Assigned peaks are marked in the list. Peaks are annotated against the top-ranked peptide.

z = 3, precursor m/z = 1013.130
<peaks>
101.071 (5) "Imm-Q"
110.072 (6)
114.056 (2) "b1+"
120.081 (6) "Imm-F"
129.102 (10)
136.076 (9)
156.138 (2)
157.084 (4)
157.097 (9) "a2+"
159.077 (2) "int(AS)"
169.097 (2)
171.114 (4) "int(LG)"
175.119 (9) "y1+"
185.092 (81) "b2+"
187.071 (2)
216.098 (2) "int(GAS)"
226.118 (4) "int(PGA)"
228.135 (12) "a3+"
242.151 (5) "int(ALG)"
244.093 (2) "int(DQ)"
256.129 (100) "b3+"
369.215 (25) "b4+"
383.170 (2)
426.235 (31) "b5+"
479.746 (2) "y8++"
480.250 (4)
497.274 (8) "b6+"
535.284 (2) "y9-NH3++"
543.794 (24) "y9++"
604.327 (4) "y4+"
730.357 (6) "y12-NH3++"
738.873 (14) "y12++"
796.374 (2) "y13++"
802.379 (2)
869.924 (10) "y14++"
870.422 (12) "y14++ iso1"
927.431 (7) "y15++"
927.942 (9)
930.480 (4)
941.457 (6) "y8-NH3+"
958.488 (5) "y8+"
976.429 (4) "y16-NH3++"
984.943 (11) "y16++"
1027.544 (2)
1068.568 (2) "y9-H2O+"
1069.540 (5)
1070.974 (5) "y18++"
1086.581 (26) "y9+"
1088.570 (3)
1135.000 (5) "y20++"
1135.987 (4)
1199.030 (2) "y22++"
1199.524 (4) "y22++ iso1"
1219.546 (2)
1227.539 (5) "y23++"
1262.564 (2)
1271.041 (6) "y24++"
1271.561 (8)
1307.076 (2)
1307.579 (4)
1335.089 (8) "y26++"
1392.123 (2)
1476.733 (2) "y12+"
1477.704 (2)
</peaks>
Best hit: [Acetyl]-AAALGASGGAGAGDDDFDQFDKPGAERSWR (99%)
PTMs: acetylation on the N-terminus | Elemental formula: C129H189N39O47 | Monoisotopic mass: 3036.3598 Da | Share of listed intensity explained: 84% | Source protein: RNA-binding protein 33 (RBM33, Q96EV2) | Residues: 2-31 | Taxon: Homo sapiens | Measured neutral mass: 3036.368 Da | Residues whose order the peaks leave open: G9-A10, G11-A12, G13-D14, Q19-D21, P23-E26, R27-W29

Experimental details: The biological source of the sample is Homo sapiens. Experimental condition: material: peripheral blood mononuclear cells; treatment: inflammatory stimulation plus dexamethasone; extract: nuclear proteins; method: Q Exactive LC-MS/MS. Protein cleavage by trypsin. The fragmentation method was HCD.